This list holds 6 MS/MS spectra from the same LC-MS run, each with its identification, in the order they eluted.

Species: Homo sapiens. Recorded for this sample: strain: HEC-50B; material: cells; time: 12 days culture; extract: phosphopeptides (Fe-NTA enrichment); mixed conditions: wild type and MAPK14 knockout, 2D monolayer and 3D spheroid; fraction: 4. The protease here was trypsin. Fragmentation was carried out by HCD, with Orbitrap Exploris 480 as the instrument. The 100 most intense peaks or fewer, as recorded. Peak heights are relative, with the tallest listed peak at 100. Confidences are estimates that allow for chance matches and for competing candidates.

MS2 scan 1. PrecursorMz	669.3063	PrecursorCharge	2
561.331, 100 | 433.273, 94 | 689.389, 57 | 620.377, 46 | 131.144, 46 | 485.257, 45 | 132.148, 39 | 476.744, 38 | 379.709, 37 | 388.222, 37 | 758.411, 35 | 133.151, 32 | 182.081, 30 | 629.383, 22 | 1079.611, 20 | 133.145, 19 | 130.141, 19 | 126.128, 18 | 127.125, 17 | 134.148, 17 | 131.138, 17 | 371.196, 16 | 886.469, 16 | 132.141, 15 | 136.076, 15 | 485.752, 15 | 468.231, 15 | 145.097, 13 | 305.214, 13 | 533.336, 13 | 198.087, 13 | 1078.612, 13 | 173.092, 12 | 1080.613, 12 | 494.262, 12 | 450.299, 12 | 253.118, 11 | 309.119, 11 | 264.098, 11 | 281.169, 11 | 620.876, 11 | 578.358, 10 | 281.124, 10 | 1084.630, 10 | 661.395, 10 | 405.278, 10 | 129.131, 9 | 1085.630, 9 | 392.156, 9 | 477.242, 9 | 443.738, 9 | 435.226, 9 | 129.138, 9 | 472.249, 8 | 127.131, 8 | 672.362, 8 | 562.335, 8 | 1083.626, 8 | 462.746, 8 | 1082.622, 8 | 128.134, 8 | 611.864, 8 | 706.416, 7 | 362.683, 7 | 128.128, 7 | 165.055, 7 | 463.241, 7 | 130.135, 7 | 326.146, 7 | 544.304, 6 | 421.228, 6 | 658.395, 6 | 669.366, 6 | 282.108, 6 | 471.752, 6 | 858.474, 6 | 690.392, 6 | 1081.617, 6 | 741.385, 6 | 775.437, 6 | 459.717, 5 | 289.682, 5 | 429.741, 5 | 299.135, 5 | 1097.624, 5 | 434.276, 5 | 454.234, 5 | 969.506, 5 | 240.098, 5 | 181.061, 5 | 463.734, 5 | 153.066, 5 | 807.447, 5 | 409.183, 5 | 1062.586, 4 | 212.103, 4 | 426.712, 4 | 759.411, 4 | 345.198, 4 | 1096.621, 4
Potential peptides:
* (+304.21)-QQQS(+79.97)QTAY	99%
Order not shown by the fragments: S4-T6
Peak identities: reporter 126.128; reporter 127.125; reporter 127.131; reporter 128.128; reporter 128.134; reporter 129.131; reporter 129.138; reporter 130.135; reporter 130.141; reporter 131.138; reporter 131.144; reporter 132.141; reporter 132.148; reporter 133.145; reporter 133.151; reporter 134.148; Y immonium 136.076; y1 182.081; y2 253.118; tag ion 305.214; a1 405.278; b1 433.273; b1 13C 434.276; a2 533.336; b2-NH3 544.304; b2 561.331; b2 13C 562.335; a3 661.395; b3-NH3 672.362; b3 689.389; b3 13C 690.392; b4-H3PO4 758.411; b4-H3PO4 13C 759.411; b5-H3PO4 886.469

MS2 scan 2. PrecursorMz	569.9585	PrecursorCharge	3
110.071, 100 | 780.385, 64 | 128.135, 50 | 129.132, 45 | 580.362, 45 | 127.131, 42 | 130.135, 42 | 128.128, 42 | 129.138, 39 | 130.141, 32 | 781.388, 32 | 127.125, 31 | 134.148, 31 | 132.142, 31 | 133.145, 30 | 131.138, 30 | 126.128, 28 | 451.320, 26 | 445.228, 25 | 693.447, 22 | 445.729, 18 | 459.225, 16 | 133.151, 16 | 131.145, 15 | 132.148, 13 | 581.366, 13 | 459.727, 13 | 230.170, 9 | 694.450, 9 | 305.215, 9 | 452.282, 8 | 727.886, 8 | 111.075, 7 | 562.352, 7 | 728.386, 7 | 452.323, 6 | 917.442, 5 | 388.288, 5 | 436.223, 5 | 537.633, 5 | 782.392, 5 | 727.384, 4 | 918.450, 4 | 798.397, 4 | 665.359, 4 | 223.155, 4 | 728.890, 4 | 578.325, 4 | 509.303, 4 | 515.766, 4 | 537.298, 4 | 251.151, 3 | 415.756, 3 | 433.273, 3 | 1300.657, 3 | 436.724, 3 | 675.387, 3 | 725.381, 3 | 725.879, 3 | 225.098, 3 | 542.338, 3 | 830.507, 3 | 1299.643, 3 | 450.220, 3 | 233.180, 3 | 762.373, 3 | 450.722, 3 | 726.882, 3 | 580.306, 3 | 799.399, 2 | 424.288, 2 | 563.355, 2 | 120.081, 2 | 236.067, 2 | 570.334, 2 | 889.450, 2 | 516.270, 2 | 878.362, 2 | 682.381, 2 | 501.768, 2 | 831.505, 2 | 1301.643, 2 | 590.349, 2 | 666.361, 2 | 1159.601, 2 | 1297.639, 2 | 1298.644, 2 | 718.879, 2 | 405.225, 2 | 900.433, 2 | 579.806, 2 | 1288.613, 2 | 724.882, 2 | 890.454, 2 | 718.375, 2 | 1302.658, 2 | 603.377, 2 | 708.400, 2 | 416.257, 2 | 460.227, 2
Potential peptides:
* (+304.21)-FGSS(+79.97)DHLEK(+304.21)	85%
* (+304.21)-FGS(+79.97)SDHLEK(+304.21)	15%
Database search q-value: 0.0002 | Protein match: MANSC domain-containing protein 1 (MANSC1, Q9H8J5) | Order not shown by the fragments: S3-D5
Peak identities (top candidate): H immonium 110.071; H immonium 13C 111.075; F immonium 120.081; reporter 126.128; reporter 127.125; reporter 127.131; reporter 128.128; reporter 128.135; reporter 129.132; reporter 129.138; reporter 130.135; reporter 130.141; reporter 131.138; reporter 131.145; reporter 132.142; reporter 132.148; reporter 133.145; reporter 133.151; reporter 134.148; HL-CO internal 223.155; HL internal 251.151; tag ion 305.215; y4 2+ 415.756; y4 2+ 13C 416.257; a1 424.288; y1 451.320; b1 452.282; y1 13C 452.323; b6-H3PO4 2+ 459.225; b6-H3PO4 2+ 13C 459.727; b6-H3PO4 2+ 13C2 460.227; b2 509.303; b7-H3PO4 2+ 515.766; b7-H3PO4 2+ 13C 516.270; prec-H3PO4 3+ 537.298; prec-H3PO4 3+ 13C 537.633; y2-H2O 562.352; y2-H2O 13C 563.355; b3-H2O 578.325; y8-H3PO4 2+ 579.806; y8-H3PO4 2+ 13C 580.306; y2 580.362; y2 13C 581.366; b4-H3PO4 665.359; b4-H3PO4 13C 666.361; y3 693.447; y3 13C 694.450; b5-H3PO4 780.385; b5-H3PO4 13C 781.388; b5-H3PO4 13C2 782.392; y4 830.507; y4 13C 831.505; b5 878.362; b6-H3PO4 917.442; b6-H3PO4 13C 918.450

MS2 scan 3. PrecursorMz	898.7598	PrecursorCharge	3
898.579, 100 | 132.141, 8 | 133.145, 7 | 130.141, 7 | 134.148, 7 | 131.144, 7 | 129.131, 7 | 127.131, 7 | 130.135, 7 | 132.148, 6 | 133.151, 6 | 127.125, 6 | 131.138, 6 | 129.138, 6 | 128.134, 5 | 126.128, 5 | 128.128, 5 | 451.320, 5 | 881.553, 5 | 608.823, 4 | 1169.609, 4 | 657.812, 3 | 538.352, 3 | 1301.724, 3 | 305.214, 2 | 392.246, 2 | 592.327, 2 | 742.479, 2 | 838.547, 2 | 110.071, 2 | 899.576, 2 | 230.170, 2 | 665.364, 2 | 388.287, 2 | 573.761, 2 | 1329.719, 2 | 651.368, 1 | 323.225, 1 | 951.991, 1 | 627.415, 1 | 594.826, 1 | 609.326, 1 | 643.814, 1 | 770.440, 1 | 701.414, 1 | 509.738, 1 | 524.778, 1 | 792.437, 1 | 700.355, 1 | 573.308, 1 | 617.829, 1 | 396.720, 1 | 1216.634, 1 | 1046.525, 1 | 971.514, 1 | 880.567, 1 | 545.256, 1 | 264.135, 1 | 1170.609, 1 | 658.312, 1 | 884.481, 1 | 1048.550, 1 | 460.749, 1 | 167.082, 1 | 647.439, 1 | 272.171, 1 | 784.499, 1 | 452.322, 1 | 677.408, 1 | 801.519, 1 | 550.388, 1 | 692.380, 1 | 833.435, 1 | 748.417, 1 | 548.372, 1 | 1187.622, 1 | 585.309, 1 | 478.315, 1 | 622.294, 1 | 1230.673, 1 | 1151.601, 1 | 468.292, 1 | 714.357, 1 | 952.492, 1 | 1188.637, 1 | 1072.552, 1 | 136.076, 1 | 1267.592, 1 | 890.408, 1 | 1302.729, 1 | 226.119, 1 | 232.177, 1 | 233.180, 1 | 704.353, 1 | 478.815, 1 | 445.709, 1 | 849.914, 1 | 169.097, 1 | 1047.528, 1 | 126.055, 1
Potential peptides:
* (+304.21)-RFS(+79.97)DQAGPAIPTSNS(+79.97)YSK(+304.21)	90%
Protein match: Isoform 13 of Serine/threonine-protein kinase MARK2 (MARK2, Q7KZI7-13) | Order not shown by the fragments: R1-D4, P11-S15
Peak identities: reporter 126.128; reporter 127.125; reporter 127.131; reporter 128.128; reporter 128.134; reporter 129.131; reporter 129.138; reporter 130.135; reporter 130.141; reporter 131.138; reporter 131.144; reporter 132.141; reporter 132.148; reporter 133.145; reporter 133.151; reporter 134.148; Y immonium 136.076; PA internal 169.097; AGP internal 226.119; tag ion 305.214; b4-H3PO4 2+ 396.720; b4 2+ 445.709; y1 451.320; y1 13C 452.322; b5-H3PO4 2+ 460.749; b5 2+ 509.738; b7-H3PO4 2+ 524.778; y2 538.352; b6 2+ 545.256; b8-H3PO4 2+ 573.308; b7 2+ 573.761; y8-H3PO4 2+ 585.309; b9-H3PO4 2+ 608.823; b9-H3PO4 2+ 13C 609.326; b8 2+ 622.294; b9 2+ 657.812; b9 2+ 13C 658.312; b10-H3PO4 2+ 665.364; b3-H3PO4 677.408; y3 701.414; b10 2+ 714.357; y4-H3PO4 770.440; b4-H3PO4 792.437; y5-H3PO4 884.481; b4 890.408; y6-H3PO4 971.514; b7-H3PO4 1048.550; y7-H3PO4 1072.552; y8-H3PO4 1169.609; y8-H3PO4 13C 1170.609; b9-H3PO4 1216.634; y8 1267.592; b10-H3PO4 1329.719

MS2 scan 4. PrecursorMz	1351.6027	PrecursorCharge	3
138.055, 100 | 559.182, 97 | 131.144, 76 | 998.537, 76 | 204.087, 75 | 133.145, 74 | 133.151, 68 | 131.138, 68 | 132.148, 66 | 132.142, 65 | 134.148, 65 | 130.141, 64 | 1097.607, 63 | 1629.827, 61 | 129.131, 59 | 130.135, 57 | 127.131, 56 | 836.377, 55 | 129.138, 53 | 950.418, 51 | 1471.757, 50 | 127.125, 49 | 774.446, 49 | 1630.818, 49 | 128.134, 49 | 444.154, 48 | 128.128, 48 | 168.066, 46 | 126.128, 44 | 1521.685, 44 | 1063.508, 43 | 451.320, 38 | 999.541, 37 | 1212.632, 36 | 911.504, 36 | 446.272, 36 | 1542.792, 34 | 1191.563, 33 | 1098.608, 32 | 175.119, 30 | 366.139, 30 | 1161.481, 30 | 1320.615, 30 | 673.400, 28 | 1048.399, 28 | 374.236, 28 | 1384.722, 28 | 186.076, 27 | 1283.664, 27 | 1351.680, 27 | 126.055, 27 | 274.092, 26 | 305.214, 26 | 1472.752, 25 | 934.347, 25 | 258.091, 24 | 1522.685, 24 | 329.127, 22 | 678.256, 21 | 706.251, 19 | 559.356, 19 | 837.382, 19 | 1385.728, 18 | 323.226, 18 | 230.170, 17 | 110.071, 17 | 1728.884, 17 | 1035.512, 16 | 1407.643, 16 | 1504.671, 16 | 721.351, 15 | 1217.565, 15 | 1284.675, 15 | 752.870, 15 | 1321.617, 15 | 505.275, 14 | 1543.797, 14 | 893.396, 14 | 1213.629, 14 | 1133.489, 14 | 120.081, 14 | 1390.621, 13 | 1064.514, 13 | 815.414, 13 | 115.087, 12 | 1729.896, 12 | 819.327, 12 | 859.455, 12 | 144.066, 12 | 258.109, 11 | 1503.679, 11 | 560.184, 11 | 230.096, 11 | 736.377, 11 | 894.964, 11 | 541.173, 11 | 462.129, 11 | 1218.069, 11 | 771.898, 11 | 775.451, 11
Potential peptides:
* (+304.21)-S(+79.97)MSEDGGLQESNPC(+57.02)ADDFVSASTADVSHTNLGTIR	98%
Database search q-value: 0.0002 | Protein match: Late secretory pathway protein AVL9 homolog (AVL9, Q8NBF6) | Order not shown by the fragments: S1-E4, Q9-N12, P13-F18, G32-I34
Peak identities: H immonium 110.071; F immonium 120.081; reporter 126.128; reporter 127.125; reporter 127.131; reporter 128.128; reporter 128.134; reporter 129.131; reporter 129.138; reporter 130.135; reporter 130.141; reporter 131.138; reporter 131.144; reporter 132.142; reporter 132.148; reporter 133.145; reporter 133.151; reporter 134.148; y1 175.119; PC(+57.02)-CO internal 230.096; PC(+57.02) internal 258.091; QE internal 258.109; tag ion 305.214; PC(+57.02)A internal 329.127; PC(+57.02)AD internal 444.154; y4 446.272; C(+57.02)ADD internal 462.129; b2-H3PO4 505.275; PC(+57.02)ADD internal 559.182; y5 559.356; PC(+57.02)ADD internal 13C 560.184; y6 673.400; PC(+57.02)ADDF internal 706.251; b4-H3PO4 721.351; y14 2+ 736.377; y15 2+ 771.898; y7 774.446; y7 13C 775.451; y16 2+ 815.414; b4 819.327; b5-H3PO4 836.377; b5-H3PO4 13C 837.382; b6-H3PO4 893.396; y8 911.504; b5 934.347; b7-H3PO4 950.418; y9 998.537; y9 13C 999.541; b7 1048.399; b8-H3PO4 1063.508; b8-H3PO4 13C 1064.514; y10 1097.607; y10 13C 1098.608; a8 1133.489; b8 1161.481; b9-H3PO4 1191.563; y11 1212.632; y11 13C 1213.629; y23 2+ 1217.565; y23 2+ 13C 1218.069; y12 1283.664; y12 13C 1284.675; b10-H3PO4 1320.615; b10-H3PO4 13C 1321.617; y13 1384.722; y13 13C 1385.728; b11-H3PO4 1407.643; y14 1471.757; y14 13C 1472.752; b12-H3PO4 1521.685; b12-H3PO4 13C 1522.685; y15 1542.792; y15 13C 1543.797; y16 1629.827; y16 13C 1630.818; y17 1728.884; y17 13C 1729.896

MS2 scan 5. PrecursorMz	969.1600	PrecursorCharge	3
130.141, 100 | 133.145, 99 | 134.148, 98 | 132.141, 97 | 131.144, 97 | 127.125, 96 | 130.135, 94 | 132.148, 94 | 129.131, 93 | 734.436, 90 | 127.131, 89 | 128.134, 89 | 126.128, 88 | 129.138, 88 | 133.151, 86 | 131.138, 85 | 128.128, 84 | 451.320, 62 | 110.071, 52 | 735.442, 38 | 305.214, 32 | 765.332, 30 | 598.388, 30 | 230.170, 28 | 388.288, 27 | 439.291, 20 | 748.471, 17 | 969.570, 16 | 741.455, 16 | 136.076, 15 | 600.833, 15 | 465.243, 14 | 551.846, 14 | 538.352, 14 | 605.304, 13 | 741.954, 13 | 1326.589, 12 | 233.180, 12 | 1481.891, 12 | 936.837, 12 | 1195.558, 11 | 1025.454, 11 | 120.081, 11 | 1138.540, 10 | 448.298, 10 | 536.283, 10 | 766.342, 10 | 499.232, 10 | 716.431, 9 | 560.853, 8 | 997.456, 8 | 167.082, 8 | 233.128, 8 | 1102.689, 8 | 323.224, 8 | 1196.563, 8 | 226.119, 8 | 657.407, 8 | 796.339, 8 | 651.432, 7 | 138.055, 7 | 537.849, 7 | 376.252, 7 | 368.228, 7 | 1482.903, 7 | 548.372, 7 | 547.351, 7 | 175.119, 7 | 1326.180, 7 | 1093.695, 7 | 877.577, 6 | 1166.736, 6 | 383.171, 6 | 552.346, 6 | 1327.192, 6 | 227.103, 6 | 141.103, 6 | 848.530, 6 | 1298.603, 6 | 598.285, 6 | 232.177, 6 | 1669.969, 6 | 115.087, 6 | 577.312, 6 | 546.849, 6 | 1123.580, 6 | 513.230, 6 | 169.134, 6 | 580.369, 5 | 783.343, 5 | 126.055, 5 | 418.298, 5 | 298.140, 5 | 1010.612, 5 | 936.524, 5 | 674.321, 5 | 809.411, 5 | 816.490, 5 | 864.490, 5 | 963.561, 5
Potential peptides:
* (+304.21)-C(+57.02)AS(+79.97)C(+57.02)PYLGMPAFK(+304.21)PGEK(+304.21)	99%
Protein match: Anamorsin (CIAPIN1, Q6FI81) | Order not shown by the fragments: S3-L7, G8-M9, P10-A11, P14-G15
Peak identities: F immonium 120.081; reporter 126.128; reporter 127.125; reporter 127.131; reporter 128.128; reporter 128.134; reporter 129.131; reporter 129.138; reporter 130.135; reporter 130.141; reporter 131.138; reporter 131.144; reporter 132.141; reporter 132.148; reporter 133.145; reporter 133.151; reporter 134.148; Y immonium 136.076; tag ion 305.214; y1 451.320; b1 465.243; b2 536.283; y2 580.369; b3-H3PO4 605.304; y6 2+ 657.407; y4-H2O 716.431; y4 734.436; y4 13C 735.442; y8 2+ 741.455; y8 2+ 13C 741.954; PAFK(+304.21) internal 748.471; b4-H3PO4 765.332; b4-H3PO4 13C 766.342; b6-H3PO4 1025.454; b7-H3PO4 1138.540; y5 1166.736; b8-H3PO4 1195.558; b8-H3PO4 13C 1196.563; b9-H3PO4 1326.589; y8 1481.891; y8 13C 1482.903; y10 1669.969

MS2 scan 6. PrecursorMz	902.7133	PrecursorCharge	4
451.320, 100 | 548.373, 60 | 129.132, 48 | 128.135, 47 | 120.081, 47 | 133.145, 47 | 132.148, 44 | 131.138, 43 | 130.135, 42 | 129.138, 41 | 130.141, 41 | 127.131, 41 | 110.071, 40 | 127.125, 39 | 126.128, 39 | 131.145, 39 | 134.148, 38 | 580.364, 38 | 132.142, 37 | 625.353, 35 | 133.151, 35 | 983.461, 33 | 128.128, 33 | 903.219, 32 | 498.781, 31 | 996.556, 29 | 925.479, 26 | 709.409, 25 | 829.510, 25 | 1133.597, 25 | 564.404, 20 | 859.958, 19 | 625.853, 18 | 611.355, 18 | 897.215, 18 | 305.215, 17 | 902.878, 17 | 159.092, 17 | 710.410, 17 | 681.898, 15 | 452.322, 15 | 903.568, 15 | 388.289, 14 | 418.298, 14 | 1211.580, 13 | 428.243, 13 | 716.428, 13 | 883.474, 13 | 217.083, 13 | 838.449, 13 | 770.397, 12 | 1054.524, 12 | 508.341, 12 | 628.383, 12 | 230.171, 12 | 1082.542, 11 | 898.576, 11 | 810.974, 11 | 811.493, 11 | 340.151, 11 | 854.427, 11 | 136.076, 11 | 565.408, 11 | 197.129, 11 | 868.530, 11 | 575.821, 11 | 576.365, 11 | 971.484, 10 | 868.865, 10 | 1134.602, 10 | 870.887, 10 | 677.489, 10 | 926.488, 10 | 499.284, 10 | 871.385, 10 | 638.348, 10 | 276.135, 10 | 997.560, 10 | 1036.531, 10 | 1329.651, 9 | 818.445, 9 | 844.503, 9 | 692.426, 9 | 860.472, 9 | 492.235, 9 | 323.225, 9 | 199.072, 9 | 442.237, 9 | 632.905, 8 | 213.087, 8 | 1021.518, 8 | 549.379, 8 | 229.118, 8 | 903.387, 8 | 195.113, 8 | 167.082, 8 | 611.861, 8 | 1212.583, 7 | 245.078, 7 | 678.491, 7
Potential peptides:
* (+304.21)-RAS(+79.97)AILPGVLGSETLSNEVFQESEEEK(+304.21)	99%
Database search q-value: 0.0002 | Protein match: Protein Niban 1 (NIBAN1, Q9BZQ8) | Order not shown by the fragments: R1-A4, P7-G8, G11-E13, T14-V19, F20-Q21
Peak identities: F immonium 120.081; reporter 126.128; reporter 127.125; reporter 127.131; reporter 128.128; reporter 128.135; reporter 129.132; reporter 129.138; reporter 130.135; reporter 130.141; reporter 131.138; reporter 131.145; reporter 132.142; reporter 132.148; reporter 133.145; reporter 133.151; reporter 134.148; SE-H2O internal 199.072; SE internal 217.083; EV internal 229.118; FQ internal 276.135; tag ion 305.215; b5 2+ 442.237; y1 451.320; y1 13C 452.322; b6 2+ 498.781; b6 2+ 13C 499.284; b8 2+ 575.821; b9-H3PO4 2+ 576.365; y2 580.364; b9 2+ 625.353; b9 2+ 13C 625.853; b10-H3PO4 2+ 632.905; b10 2+ 681.898; y3 709.409; y3 13C 710.410; b4 770.397; b13 2+ 818.445; y4 838.449; b14-H2O 2+ 859.958; b5 883.474; b6-H3PO4 898.576; y5 925.479; y5 13C 926.488; b6 996.556; b6 13C 997.560; y6 1054.524; b8-NH3 1133.597; b8-NH3 13C 1134.602; y8 1329.651